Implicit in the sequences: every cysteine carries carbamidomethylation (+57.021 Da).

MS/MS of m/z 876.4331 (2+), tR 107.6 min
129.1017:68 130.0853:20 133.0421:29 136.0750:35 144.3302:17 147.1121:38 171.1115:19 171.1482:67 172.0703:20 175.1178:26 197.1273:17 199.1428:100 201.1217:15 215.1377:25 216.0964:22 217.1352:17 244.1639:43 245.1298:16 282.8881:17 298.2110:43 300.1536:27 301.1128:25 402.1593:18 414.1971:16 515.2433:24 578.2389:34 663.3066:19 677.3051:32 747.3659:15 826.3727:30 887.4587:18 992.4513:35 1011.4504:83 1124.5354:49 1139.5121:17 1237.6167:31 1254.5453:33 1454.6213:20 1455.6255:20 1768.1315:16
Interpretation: ITNGELLGQYMQDAAK (fairly high, 90%)
Calculated monoisotopic mass: 1750.8560 Da | Precursor mass error: -2.5 ppm | Matched intensity: 44% | Bonds covered: 7 of 15 | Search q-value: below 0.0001 | Organism: Sparus aurata | Precursor neutral mass: 1750.852 Da
Assigned peaks:
129.1017 68 y1-H2O
130.0853 20 y1-NH3
133.0421 29 ?
136.0750 35 Imm-Y
144.3302 17 ?
147.1121 38 y1
171.1115 19 ?
171.1482 67 ?
172.0703 20 ?
175.1178 26 ?
197.1273 17 b2-H2O
199.1428 100 ?
201.1217 15 y2-NH3
215.1377 25 b2
216.0964 22 ?
217.1352 17 ?
244.1639 43 ?
245.1298 16 ?
282.8881 17 ?
298.2110 43 ?
300.1536 27 internal GEL
301.1128 25 internal NGE
402.1593 18 internal TNGE
414.1971 16 internal NGEL
515.2433 24 b5
578.2389 34 ?
663.3066 19 y6
677.3051 32 ?
747.3659 15 ?
826.3727 30 y7
887.4587 18 ?
992.4513 35 ?
1011.4504 83 y9
1124.5354 49 y10
1139.5121 17 ?
1237.6167 31 y11
1254.5453 33 ?
1454.6213 20 ?
1455.6255 20 ?
1768.1315 16 ?

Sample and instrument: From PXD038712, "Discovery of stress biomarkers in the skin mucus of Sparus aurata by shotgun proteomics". The sample was obtained from Sparus aurata. Sample conditions: material: skin mucus; treatment: repeated net-handling. The protein sample was treated with trypsin for digestion. For these measurements the instrument was Q Exactive.